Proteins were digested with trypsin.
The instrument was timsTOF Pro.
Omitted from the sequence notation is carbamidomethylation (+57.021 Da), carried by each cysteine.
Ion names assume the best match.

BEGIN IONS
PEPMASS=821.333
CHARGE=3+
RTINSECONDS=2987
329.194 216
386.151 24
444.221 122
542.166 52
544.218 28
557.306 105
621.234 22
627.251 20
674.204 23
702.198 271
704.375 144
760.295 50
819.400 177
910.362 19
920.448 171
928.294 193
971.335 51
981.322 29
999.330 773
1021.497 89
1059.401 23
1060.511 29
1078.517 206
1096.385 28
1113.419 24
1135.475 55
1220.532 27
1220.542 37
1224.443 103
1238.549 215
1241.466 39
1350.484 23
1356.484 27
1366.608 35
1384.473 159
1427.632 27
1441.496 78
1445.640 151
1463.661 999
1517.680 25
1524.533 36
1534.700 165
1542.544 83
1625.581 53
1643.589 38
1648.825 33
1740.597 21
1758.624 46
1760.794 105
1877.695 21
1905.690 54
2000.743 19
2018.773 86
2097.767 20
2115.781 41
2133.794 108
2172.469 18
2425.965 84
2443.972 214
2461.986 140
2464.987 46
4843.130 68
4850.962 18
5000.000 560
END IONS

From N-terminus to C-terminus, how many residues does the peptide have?
The peptide has 21 residues.

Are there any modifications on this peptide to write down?
No, nothing to report.

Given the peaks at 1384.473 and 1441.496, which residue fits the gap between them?
A gap of 57.023 fits glycine (G), residue mass 57.021.

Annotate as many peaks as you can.
329.194 y3; 444.221 y4; 557.306 y5; 704.375 y6; 819.400 y7; 920.448 y8; 1021.497 y9; 1078.517 y10; 1238.549 y11; 1366.608 y12; 1463.661 y13; 1534.700 y14; 1760.794 y16; 542.166 b4; 702.198 b5; 928.294 b7; 999.330 b8; 1096.385 b9; 1224.443 b10; 1384.473 b11; 1441.496 b12; 1542.544 b13; 1643.589 b14; 1758.624 b15; 1905.690 b16; 2018.773 b17; 2133.794 b18; 1060.511 y10-H2O; 1220.532 y11-H2O; 1445.640 y13-H2O; 1517.680 y14-NH3; 981.322 b8-H2O; 1524.533 b13-H2O; 1625.581 b14-H2O; 1740.597 b15-H2O; 2115.781 b18-H2O; 674.204 a5; 971.335 a8; 1356.484 a11; 1877.695 a16; 2461.986 p; 386.151 internal PQC; 544.218 internal PQCGT

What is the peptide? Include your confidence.
  DCHECPEAPQCGTTDFLDPGR - 99%

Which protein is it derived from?
Sodefrin repeats A (B3VZZ2), residues 925 to 945 (not unique: other genes encoding it, 1).

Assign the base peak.
What appears at m/z 1463.661 is y13, namely the last 13 residues (PQCGTTDFLDPGR), charge 1+.